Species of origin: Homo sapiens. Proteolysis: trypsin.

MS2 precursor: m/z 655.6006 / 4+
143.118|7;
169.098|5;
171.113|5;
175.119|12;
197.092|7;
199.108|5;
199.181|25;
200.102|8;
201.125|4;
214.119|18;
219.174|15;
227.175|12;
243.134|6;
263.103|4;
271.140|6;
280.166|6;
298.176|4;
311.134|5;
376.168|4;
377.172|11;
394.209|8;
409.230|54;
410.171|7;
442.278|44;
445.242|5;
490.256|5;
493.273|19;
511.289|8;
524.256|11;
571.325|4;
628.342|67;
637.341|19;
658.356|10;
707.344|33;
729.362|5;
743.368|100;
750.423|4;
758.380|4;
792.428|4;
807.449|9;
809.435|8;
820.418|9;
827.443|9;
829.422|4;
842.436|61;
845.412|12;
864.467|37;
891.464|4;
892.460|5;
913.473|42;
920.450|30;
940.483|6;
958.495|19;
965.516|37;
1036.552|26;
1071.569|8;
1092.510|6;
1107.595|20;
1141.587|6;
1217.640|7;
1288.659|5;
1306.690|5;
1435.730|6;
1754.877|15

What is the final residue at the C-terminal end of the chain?
Arginine, R.

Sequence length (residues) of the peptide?
A total of 25 residues.

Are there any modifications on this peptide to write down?
No, none.

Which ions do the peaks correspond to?
m/z 175.119: y1 +R
m/z 409.230: y3 +PH
m/z 524.256: y4 +D
m/z 637.341: y5 +I
m/z 750.423: y6 +I
m/z 807.449: y7 +G
m/z 864.467: y8 +G
m/z 965.516: y9 +T
m/z 1036.552: y10 +A
m/z 1107.595: y11 +A
m/z 1306.690: y13 +AQ
m/z 1435.730: y14 +E
m/z 227.175: b2 +LI
m/z 827.443: b8
m/z 958.495: b9 +M
m/z 1071.569: b10 +L
m/z 1217.640: y12-18
m/z 1288.659: y13-18
m/z 809.435: b8-18
m/z 940.483: b9-18
m/z 199.181: a2
m/z 271.140: internal-AQA
m/z 280.166: internal-ISP-18
m/z 298.176: internal-ISP

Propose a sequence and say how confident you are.
LISPESTVMLLEAQAATGGIIDPHR, 0.99